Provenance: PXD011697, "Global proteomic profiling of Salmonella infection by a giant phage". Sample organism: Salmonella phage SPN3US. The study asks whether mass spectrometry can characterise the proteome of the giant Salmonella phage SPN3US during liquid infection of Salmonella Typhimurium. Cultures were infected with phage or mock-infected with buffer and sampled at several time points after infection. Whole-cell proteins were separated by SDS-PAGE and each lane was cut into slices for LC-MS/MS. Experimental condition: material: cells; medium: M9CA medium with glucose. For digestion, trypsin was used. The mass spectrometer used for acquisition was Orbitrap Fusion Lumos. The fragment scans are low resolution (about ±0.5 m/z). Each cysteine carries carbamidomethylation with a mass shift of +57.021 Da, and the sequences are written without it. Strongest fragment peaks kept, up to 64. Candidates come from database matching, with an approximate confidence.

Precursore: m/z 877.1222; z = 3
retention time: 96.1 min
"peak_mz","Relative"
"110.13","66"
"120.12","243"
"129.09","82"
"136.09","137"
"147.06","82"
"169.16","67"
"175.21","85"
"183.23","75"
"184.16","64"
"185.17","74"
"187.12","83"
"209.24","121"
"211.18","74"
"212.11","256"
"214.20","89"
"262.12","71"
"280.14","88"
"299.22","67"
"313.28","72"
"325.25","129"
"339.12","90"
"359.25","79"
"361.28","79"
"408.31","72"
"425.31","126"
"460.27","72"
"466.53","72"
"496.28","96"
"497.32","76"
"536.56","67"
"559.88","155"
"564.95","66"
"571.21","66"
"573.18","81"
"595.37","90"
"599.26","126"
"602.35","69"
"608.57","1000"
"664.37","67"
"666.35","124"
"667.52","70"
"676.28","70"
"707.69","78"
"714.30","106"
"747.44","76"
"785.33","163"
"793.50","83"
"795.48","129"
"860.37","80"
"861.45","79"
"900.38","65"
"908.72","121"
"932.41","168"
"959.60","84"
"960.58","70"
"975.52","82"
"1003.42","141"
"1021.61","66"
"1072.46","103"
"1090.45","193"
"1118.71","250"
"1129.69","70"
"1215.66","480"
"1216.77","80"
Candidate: AHADGFDAFASPNLPPLLEAGIHIR, secure, 99%
Modified residues: none; Chemical formula: C120H181N33O34; Monoisotopic mass: 2628.3449 Da; Bond coverage: 16 of 24; Measured neutral mass: 2628.345 Da; Residues whose order the peaks leave open: A1-H2, D4-F6, P12-L14, G21-I22, H23-I24
Annotated peaks:
175.21 → y1 +R
425.31 → y3 +HI
595.37 → y5 +GI
666.35 → y6 +A
795.48 → y7 +E
1021.61 → y9 +LL
1118.71 → y10 +P
559.88 → y10 2+
1215.66 → y11 +P
608.57 → y11 2+
209.24 → b2 +AH
280.14 → b3 +A
599.26 → b6 +DGF
714.30 → b7 +D
785.33 → b8 +A
932.41 → b9 +F
1003.42 → b10 +A
1090.45 → b11 +S
408.31 → y3-NH3
262.12 → b3-H2O
1072.46 → b11-H2O
747.44 → b15-H2O 2+
110.13 → H immonium
120.12 → F immonium
667.52 → y6 isotope
1216.77 → y11 isotope